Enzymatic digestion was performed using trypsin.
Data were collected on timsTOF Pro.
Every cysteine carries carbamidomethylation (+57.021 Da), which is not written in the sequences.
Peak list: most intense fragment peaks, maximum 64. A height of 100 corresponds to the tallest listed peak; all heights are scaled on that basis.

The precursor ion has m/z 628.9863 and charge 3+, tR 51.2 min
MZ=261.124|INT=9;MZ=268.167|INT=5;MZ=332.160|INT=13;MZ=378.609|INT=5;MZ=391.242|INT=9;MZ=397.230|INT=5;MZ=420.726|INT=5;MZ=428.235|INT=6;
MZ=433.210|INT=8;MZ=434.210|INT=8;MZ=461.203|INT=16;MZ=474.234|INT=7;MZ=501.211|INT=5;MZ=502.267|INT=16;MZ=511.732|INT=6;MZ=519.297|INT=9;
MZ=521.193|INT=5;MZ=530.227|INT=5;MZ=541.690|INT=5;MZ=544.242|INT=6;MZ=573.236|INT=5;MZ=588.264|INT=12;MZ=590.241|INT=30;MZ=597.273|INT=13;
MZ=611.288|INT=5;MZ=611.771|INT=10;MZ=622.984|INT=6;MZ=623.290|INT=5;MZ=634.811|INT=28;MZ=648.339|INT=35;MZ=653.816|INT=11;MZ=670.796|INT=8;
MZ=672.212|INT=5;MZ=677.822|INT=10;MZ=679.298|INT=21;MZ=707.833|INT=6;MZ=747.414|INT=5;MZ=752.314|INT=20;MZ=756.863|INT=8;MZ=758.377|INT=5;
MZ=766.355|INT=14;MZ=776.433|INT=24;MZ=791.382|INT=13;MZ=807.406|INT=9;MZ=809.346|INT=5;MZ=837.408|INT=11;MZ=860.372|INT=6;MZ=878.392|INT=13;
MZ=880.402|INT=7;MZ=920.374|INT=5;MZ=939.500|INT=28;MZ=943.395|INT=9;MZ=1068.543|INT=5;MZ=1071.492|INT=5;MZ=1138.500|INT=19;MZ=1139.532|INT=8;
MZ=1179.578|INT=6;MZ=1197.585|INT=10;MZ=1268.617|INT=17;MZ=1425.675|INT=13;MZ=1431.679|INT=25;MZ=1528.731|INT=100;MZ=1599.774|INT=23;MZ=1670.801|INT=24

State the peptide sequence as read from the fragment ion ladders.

The precursor is at m/z 628.9863, its charge is 3+, and its neutral mass is 1883.937 Da.

y series, reading in from the C-terminus, initial value water plus a proton (19.018):
y? 391.242: +372.224 = a gap, left open
y? 519.297: +128.055 = Q
y? 648.339: +129.042 = E
y? 776.433: +128.094 = K
y? 939.500: +163.067 = Y
y? 1068.543: +129.043 = E
y? 1197.585: +129.042 = E
y? 1268.617: +71.032 = A
y? 1431.679: +163.062 = Y
y? 1528.731: +97.052 = P
y? 1599.774: +71.043 = A
y? 1670.801: +71.027 = A
Step from the final y ion to the whole peptide (MH+): 214.14 = a gap, perhaps L/I + T

Reading, N- to C-terminus: [214.14]AAPYAEEYKEQ[372.224] (unresolved stretches are given as masses).

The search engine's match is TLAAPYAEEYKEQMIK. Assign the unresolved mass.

214.14: TL, 214.132 by calculation
372.224: MIK, 372.220 by calculation
The peptide's calculated mass is 1883.934 Da.

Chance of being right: 0.99
Fragment annotation:
| m/z | ion |
|---|---|
| 391.242 | y3 |
| 519.297 | y4 |
| 648.339 | y5 |
| 776.433 | y6 |
| 939.500 | y7 |
| 1068.543 | y8 |
| 1197.585 | y9 |
| 1268.617 | y10 |
| 634.811 | y10^2 |
| 1431.679 | y11 |
| 1528.731 | y12 |
| 1599.774 | y13 |
| 1670.801 | y14 |
| 502.267 | y4-NH3 |
| 1179.578 | y9-H2O |
| 707.833 | y11-NH3^2 |
| 791.382 | y13-H2O^2 |
| 268.167 | b3-H2O |
| 622.984 | parent-H2O^3 |
| 261.124 | internal PY |
| 332.160 | internal APY |
| 461.203 | internal PYAE |
| 590.241 | internal PYAEE |